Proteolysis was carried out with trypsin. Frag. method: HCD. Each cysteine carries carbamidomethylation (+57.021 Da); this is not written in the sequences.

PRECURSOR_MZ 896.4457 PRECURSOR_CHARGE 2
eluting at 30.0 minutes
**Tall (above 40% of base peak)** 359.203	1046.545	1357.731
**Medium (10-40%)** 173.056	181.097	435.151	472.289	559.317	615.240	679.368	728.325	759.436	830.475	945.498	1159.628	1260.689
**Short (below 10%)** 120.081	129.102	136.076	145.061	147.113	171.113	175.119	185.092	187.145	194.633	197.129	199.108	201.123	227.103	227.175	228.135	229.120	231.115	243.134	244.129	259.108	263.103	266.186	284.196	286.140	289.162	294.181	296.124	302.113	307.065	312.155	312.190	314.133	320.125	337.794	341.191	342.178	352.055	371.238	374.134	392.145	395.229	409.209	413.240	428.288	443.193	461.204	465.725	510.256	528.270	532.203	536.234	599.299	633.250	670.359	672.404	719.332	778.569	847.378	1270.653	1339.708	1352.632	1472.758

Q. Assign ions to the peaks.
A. 175.119 y1, 359.203 y3, 472.289 y4, 559.317 y5, 672.404 y6, 759.436 y7, 830.475 y8, 945.498 y9, 1046.545 y10, 1159.628 y11, 1260.689 y12, 1357.731 y13, 679.368 y13^2, 1472.758 y14, 173.056 b1, 320.125 b2, 435.151 b3, 532.203 b4, 633.250 b5, 847.378 b7, 341.191 y3-H2O, 342.178 y3-NH3, 1339.708 y13-H2O, 670.359 y13-H2O^2, 302.113 b2-H2O, 615.240 b5-H2O, 728.325 b6-H2O, 145.061 a1, 171.113 int(PT-CO), 181.097 int(PT-H2O), 185.092 int(PS), 199.108 int(PT), 201.123 int(SL), 263.103 int(FD), 294.181 int(PTI-H2O), 296.124 int(DPT-H2O), 312.190 int(PTI), 314.133 int(DPT), 413.240 int(PTIT), 461.204 int(FDPT), 599.299 int(PTITDA), 120.081 imm(F)

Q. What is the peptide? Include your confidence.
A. (carb)-EFDPTITDASLSLPSR
Assignment confidence: 99%

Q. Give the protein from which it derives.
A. Caldesmon (CALD1, Q05682), residues 120 to 135.